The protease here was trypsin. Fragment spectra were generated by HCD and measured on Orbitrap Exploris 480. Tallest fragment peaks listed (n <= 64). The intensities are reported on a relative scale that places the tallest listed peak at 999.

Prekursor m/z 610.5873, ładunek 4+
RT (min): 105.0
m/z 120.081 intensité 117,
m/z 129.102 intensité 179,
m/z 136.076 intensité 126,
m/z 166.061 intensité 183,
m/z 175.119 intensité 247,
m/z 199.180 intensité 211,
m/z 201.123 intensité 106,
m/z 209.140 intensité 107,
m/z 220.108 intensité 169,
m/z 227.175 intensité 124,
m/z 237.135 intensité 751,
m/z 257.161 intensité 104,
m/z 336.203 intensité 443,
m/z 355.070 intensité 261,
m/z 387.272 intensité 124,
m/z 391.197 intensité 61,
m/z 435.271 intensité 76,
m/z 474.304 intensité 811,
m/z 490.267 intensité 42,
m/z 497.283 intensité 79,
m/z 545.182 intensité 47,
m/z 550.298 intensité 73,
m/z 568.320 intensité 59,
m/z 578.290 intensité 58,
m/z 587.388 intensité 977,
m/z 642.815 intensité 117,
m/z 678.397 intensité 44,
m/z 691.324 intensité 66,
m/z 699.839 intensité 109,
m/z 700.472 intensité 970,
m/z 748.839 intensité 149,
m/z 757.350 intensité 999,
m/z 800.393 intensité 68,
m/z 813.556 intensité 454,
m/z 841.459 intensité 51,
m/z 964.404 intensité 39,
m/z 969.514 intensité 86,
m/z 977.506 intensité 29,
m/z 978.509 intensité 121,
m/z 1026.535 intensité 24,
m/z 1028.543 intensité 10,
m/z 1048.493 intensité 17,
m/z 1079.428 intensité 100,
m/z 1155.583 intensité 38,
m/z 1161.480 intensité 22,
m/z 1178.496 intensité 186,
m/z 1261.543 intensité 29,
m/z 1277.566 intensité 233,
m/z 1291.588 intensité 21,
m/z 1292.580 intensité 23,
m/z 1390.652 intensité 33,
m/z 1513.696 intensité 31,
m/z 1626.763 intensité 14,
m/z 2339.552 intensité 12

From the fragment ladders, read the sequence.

The precursor ion (m/z 610.5873, charge 4+) has a neutral mass of 2438.320 Da.

In the y series, reading runs from the C-terminus and begins at water plus a proton (19.018):
y1 175.119: +156.101 = R
y3 387.272: +212.153 = a gap that may be L/I + V (this step gives no order)
y4 474.304: +87.032 = S
y5 587.388: +113.084 = L/I
y6 700.472: +113.084 = L/I
y7 813.556: +113.084 = L/I
Difference between MH+ and the last y ion: 1625.77 = a stretch that the mass alone does not identify

Stepping through the b ions from the N-terminus, beginning from a proton (1.007):
b2 237.135: +236.128 = a gap that may be H + V (this step gives no order)
b3 336.203: +99.068 = V
b4 435.271: +99.068 = V
b5 550.298: +115.027 = D
b6 678.397: +128.099 = K
b7 841.459: +163.062 = Y
b8 969.514: +128.055 = Q
b9 1026.535: +57.021 = G
b10 1155.583: +129.048 = E
b 1513.696: +358.113 = a stretch that the mass alone does not identify
b 1626.763: +113.067 = L/I

What the steps support is <236.128>VVDKYQGE<358.113>LLLLS<212.153>R; they leave the rest open. Mass does not tell L from I, so L stands for either.

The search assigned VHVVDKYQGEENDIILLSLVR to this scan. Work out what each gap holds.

Gap 236.128 -> VH (236.127)
Gap 358.113 -> END (358.112)
Gap 212.153 -> LV (212.152)
Whole peptide: calculated 2438.317 Da, measured 2438.320.

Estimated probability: 99%
Peak assignments: y1 175.119; y3 387.272; y4 474.304; y5 587.388; y6 700.472; y7 813.556; b2 237.135; b3 336.203; b4 435.271; b5 550.298; b6 678.397; b7 841.459; b8 969.514; b9 1026.535; b10 1155.583; b10^2 578.290; b11^2 642.815; b12^2 699.839; b13 1513.696; b13^2 757.350; b14 1626.763; y2-NH3 257.161; b12-NH3^2 691.324; b13-NH3^2 748.839; a2 209.140; internal II-CO 199.180; internal LS 201.123; internal II 227.175; imm(Y) 136.076